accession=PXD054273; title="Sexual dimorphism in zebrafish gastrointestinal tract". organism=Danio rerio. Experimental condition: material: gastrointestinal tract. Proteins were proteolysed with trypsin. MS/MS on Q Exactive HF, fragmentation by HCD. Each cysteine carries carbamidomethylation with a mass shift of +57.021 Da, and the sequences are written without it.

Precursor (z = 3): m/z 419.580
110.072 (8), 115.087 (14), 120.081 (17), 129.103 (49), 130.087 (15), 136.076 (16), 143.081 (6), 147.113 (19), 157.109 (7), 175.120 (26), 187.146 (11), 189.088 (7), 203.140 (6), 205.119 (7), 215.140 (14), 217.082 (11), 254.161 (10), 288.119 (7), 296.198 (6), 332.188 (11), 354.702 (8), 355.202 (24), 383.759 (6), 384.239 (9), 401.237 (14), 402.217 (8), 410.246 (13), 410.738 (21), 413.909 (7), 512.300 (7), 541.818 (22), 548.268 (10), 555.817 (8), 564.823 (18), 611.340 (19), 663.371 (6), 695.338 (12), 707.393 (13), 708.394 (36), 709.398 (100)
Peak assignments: 129.10 (y1-H2O+) | 130.09 (y1-NH3+) | 147.11 (y1+) | 383.76 (b6++) | 384.24 (b3+) | 413.91 (parent-NH3+++) | 512.30 (b8++) | 541.82 (y9-H2O++) | 555.82 (b9++)
Peptide: RQVLLRPCSK (0.90)
Calculated monoisotopic mass: 1255.7183 Da
Bond coverage: 4 of 9
From protein: Small ribosomal subunit protein uS8 (rps15a, Q6Q420)
Residues: 23-32
Neutral mass: 1255.718 Da
Order not shown by the fragments: R1-V3, L4-R6, P7-C8